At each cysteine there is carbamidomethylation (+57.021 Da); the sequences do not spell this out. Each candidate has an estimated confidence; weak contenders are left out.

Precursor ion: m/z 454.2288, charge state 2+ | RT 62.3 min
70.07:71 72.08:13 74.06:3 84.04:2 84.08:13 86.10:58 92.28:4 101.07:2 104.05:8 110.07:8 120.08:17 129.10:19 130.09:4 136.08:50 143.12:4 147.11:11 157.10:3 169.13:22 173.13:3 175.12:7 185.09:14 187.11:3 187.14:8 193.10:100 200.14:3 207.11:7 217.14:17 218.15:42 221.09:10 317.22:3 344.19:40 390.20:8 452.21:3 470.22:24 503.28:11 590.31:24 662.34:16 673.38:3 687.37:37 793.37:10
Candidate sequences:
- GYPSIGDAK [near certain]
PTMs: none | Monoisotopic mass: 906.4447 Da | Precursor error: -1.8 ppm | Share of listed intensity explained: 77% | Cleavages seen: 6 of 8
Fragment assignments: 70.07 -> imm(P), 84.08 -> imm(K-NH3), 86.10 -> imm(L/I), 129.10 -> y(1)-H2O, 130.09 -> y(1)-NH3, 136.08 -> imm(Y), 147.11 -> y(1), 157.10 -> internal PS-CO, 185.09 -> internal PS, 193.10 -> a(2), 200.14 -> y(2)-H2O, 218.15 -> y(2), 221.09 -> b(2), 344.19 -> y(7) 2+, 390.20 -> y(4), 470.22 -> internal PSIGD, 503.28 -> y(5), 590.31 -> y(6), 687.37 -> y(7)

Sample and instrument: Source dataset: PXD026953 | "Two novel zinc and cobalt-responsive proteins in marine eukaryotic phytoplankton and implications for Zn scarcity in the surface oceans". Conditions of this sample: organism: Thalassiosira pseudonana; strain: CCMP1335; material: whole cells; treatment: zinc added (no cobalt); time: log phase; medium: EDTA-buffered trace metal seawater medium. Peptides were generated by digestion with trypsin. Spectrometer: Q Exactive.